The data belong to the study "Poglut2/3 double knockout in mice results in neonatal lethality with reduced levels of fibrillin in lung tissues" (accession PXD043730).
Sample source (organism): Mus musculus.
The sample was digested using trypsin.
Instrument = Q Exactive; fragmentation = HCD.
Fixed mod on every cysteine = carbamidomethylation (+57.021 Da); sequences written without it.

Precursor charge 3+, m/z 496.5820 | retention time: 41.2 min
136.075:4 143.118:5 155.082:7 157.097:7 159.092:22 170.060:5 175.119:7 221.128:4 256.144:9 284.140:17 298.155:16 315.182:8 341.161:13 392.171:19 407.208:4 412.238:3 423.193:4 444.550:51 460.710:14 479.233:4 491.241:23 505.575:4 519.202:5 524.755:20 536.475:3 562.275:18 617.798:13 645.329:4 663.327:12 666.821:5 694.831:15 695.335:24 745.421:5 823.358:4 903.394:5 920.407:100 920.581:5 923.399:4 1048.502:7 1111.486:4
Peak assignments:
- 175.12: y1
- 392.17: y3
- 491.24: y4
- 562.28: y5
- 663.33: y6
- 823.36: y7
- 920.41: y8
- 460.71: y8²⁺
- 1048.50: y9
- 524.76: y9²⁺
- 617.80: y10²⁺
- 444.55: y11³⁺
- 694.83: y12²⁺
- 157.10: b2
- 155.08: internal-GP
- 256.14: internal-PW-CO
- 284.14: internal-PW
- 315.18: internal-WK
- 341.16: internal-GPW
- 159.09: W immonium
- 695.34: y12²⁺ iso1
Ranked matches:
  VGPWKPCTAVCGR | 0.99
Monoisotopic mass: 1486.7173 Da | Backbone bonds with an ion: 11 of 12 | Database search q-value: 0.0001 | From protein: ADAMTS-like 3 (Adamtsl3, G3UXC7) | Residues: 1619-1631 | Taxon: Mus musculus